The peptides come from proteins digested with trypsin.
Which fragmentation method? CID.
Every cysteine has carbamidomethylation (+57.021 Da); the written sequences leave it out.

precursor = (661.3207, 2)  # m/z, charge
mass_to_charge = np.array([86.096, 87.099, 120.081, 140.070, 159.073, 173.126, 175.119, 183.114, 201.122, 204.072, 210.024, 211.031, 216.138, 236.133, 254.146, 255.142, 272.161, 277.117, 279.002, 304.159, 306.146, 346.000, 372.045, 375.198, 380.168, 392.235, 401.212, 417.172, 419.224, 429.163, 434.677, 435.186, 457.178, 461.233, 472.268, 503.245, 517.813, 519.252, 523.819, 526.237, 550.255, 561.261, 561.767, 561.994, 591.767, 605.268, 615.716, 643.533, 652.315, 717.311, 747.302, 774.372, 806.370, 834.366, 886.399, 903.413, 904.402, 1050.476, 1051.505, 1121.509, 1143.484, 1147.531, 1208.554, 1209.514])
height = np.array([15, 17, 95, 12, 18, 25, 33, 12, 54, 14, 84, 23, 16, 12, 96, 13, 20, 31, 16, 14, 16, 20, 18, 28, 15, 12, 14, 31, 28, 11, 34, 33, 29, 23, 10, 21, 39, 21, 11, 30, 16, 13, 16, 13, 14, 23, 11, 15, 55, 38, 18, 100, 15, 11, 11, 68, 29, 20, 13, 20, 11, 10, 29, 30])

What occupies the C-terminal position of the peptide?
The residue is arginine (R).

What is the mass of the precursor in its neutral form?
1320.627 Da, which is the difference m/z − 1.00728 multiplied by 2.

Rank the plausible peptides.
ISAFEGDNIAER - 0.99

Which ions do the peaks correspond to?
175.119 y1
304.159 y2
375.198 y3
774.372 y7
903.413 y8
1050.476 y9
1121.509 y10
561.261 y10 2+
1208.554 y11
201.122 b2
272.161 b3
419.224 b4
834.366 b8
1147.531 b11
886.399 y8-NH3
183.114 b2-H2O
254.146 b3-H2O
401.212 b4-H2O
173.126 a2
806.370 a8
652.315 precursor-H2O 2+
277.117 int. FE
306.146 int. SAF
435.186 int. SAFE
86.096 imm(L/I)
120.081 imm(F)
561.767 y10 2+ isotope

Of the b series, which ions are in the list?
b2, b3, b4, b8 and b11.

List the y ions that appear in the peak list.
y1, y2, y3, y7, y8, y9, y10 and y11.

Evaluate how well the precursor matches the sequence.
Theory gives m/z 661.3228; the error is then -3.1 ppm.